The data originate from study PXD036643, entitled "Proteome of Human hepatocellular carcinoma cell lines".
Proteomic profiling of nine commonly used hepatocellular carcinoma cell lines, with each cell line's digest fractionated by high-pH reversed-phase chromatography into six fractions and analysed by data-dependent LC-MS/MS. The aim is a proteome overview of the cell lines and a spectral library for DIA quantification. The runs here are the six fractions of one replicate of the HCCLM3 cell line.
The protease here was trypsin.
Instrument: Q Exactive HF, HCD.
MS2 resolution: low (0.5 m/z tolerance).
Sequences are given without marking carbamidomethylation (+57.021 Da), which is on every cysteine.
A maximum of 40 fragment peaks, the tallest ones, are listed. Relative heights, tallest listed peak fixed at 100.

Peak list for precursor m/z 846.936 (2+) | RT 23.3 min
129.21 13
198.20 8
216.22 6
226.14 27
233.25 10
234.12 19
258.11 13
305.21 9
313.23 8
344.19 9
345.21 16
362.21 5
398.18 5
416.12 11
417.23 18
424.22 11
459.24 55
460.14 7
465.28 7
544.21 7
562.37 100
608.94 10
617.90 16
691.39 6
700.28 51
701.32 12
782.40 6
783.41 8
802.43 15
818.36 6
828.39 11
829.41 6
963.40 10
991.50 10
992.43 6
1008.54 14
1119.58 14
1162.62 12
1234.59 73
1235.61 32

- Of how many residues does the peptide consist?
  The peptide has 14 residues.

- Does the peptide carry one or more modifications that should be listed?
  No, nothing to report.

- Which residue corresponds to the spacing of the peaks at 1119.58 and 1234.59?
  Peak-to-peak difference 115.01; matches aspartate (D), residue mass 115.03.

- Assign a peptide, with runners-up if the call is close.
  FIRPADQYKDPQSK, secure

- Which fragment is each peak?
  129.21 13 unassigned
198.20 8 unassigned
216.22 6 y2-H2O
226.14 27 unassigned
233.25 10 a2
234.12 19 y2
258.11 13 unassigned
305.21 9 unassigned
313.23 8 unassigned
344.19 9 y3-H2O
345.21 16 y3-NH3
362.21 5 y3
398.18 5 unassigned
416.12 11 unassigned
417.23 18 b3
424.22 11 y7-H2O++
459.24 55 y4
460.14 7 y4 M+1
465.28 7 unassigned
544.21 7 unassigned
562.37 100 unassigned
608.94 10 unassigned
617.90 16 b10++
691.39 6 unassigned
700.28 51 b6
701.32 12 b6 M+1
782.40 6 unassigned
783.41 8 unassigned
802.43 15 unassigned
818.36 6 unassigned
828.39 11 b7
829.41 6 b7 M+1
963.40 10 unassigned
991.50 10 b8
992.43 6 b8 M+1
1008.54 14 unassigned
1119.58 14 b9
1162.62 12 unassigned
1234.59 73 b10
1235.61 32 b10 M+1

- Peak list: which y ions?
  y2, y3 and y4.

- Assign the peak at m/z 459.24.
  m/z 459.24 is due to y4, that is, the last 4 residues (PQSK), charge 1+.

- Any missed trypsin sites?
  n = 1; after K9.